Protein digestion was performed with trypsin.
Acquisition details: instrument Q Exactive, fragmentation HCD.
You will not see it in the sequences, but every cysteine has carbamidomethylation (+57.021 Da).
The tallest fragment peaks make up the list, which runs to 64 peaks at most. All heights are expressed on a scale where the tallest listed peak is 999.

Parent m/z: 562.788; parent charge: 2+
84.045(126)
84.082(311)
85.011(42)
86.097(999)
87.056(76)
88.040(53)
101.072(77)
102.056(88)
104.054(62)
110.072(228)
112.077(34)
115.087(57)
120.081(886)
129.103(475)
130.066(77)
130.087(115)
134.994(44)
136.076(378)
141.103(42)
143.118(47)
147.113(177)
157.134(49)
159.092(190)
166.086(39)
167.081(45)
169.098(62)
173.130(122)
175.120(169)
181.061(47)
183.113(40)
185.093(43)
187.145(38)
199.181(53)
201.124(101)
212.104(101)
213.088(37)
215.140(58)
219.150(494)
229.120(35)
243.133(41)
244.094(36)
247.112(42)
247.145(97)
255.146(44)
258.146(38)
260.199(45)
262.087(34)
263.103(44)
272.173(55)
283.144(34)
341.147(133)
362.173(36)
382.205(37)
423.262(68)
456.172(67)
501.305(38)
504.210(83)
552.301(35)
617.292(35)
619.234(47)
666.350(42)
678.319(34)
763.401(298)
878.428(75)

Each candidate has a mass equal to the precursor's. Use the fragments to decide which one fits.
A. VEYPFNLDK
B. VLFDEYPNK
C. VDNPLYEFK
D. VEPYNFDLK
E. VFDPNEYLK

Selected: E, VFDPNEYLK.

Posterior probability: 0.99
What each peak is: 147.113: y1 +K, 260.199: y2 +L, 423.262: y3 +Y, 552.301: y4 +E, 666.350: y5 +N, 763.401: y6 +P, 382.205: y6++, 878.428: y7 +D, 247.145: b2 +VF, 362.173: b3 +D, 129.103: y1-H2O, 130.087: y1-NH3, 219.150: a2, 185.093: DP-CO internal, 212.104: PN internal, 213.088: DP internal, 244.094: NE internal, 263.103: FD internal, 341.147: PNE internal, 456.172: DPNE internal, 504.210: PNEY internal, 617.292: PNEYL internal, 84.045: Imm-E-H2O, 84.082: Imm-K-NH3, 86.097: Imm-L/I, 87.056: Imm-N, 88.040: Imm-D, 102.056: Imm-E, 120.081: Imm-F, 136.076: Imm-Y